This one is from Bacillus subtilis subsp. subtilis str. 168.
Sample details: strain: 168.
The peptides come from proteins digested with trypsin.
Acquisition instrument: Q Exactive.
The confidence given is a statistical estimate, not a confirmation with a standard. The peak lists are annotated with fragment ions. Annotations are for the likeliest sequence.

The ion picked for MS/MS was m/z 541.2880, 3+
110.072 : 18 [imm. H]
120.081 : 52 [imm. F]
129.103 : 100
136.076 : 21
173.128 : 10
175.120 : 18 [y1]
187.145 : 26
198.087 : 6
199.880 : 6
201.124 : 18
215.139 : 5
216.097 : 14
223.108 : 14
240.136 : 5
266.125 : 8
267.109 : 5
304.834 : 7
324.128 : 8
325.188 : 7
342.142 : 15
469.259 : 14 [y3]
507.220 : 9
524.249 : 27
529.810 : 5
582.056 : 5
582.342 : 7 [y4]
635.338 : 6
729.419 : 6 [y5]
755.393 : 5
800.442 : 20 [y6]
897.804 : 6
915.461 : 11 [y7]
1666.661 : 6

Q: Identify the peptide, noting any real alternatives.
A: {"IKAEHQDAFLFFR": "98%"}

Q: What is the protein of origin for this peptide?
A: DNA mismatch repair protein MutS (mutS, P49849), residues 14 to 26.

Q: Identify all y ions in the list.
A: y1, y3, y4, y5, y6 and y7.

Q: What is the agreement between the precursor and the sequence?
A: Using the theoretical m/z of 541.2877, one obtains an error of +0.6 ppm.

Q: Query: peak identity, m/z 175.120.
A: The ion at m/z 175.120 is y1, corresponding to the last residue (R), charge 1+.